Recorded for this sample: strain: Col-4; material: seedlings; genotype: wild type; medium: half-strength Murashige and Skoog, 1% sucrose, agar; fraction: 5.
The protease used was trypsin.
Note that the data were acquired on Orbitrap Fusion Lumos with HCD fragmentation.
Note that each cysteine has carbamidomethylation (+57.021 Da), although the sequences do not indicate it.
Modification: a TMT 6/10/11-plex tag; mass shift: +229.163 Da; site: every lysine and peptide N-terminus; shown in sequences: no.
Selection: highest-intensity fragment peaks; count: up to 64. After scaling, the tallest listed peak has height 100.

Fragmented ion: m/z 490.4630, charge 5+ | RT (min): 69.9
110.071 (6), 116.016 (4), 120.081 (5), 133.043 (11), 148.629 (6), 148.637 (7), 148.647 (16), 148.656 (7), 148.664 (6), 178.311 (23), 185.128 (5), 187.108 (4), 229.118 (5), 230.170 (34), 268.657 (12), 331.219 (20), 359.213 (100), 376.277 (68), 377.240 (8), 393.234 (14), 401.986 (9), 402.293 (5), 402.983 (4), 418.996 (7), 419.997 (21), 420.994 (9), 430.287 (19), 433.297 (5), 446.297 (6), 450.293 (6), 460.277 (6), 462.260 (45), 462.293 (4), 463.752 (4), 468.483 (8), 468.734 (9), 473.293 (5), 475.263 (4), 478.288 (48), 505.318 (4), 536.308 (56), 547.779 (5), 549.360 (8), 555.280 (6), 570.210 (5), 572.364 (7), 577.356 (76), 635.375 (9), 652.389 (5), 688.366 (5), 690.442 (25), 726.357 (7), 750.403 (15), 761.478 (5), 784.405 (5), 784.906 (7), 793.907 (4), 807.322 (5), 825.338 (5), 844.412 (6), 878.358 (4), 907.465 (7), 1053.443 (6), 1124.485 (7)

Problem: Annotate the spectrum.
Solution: 376.277 is y1 | 536.308 is y2 | 268.657 is y2++ | 635.375 is y3 | 750.403 is y4 | 844.412 is y12++ | 331.219 is b1 | 478.288 is b2 | 577.356 is b3 | 690.442 is b4 | 761.478 is b5 | 907.465 is b14++ | 460.277 is b2-H2O | 784.405 is b12-H2O++ | 450.293 is a2 | 549.360 is a3 | 185.128 is int IA | 229.118 is int ID | 555.280 is int PQTID | 110.071 is imm(H) | 120.081 is imm(F) | 133.043 is imm(C(cam)) | 230.170 is tag ion | 784.906 is b12-H2O++ 13C

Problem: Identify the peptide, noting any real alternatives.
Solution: TFVIASNCHPQTIDVCK
Chance of being right: 0.99

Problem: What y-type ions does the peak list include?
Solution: y1, y2, y3, y4 and y12.

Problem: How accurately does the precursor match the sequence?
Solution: Taking 490.4614 as the calculated m/z, the error equals +3.2 ppm.

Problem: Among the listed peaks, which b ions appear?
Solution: b1, b2, b3, b4, b5 and b14.

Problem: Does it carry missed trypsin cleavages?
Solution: Missed sites: 0.